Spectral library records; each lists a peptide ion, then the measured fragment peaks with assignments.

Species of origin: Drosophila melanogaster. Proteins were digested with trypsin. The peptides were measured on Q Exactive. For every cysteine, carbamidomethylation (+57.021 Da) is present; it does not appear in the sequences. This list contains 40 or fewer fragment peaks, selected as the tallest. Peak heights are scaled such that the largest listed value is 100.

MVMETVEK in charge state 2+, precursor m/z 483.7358
70.066 35 / 72.081 49 [V immonium] / 72.589 14
74.061 14 [T immonium] / 84.045 12 [E-H2O immonium] / 84.081 24 [K-NH3 immonium]
85.011 12 / 86.097 56 / 92.017 15
101.071 9 / 102.055 9 [E immonium] / 104.053 58 [M immonium]
110.071 12 / 120.081 25 / 123.044 8
129.102 34 [y1-H2O] / 130.086 16 [y1-NH3] / 136.076 29
147.112 27 [y1] / 158.100 22 / 165.055 9
169.133 9 / 171.149 14 / 175.118 11
178.053 17 / 182.081 30 / 187.144 9
203.121 100 [a2] / 210.025 20 / 225.098 10
231.115 27 [b2] / 258.145 10 [y2-H2O] / 269.113 13
306.962 10 / 313.175 9 / 361.700 9
476.272 9 [y4] / 605.308 11 [y5] / 736.353 52 [y6]
835.421 15 [y7]
Reliability: 99%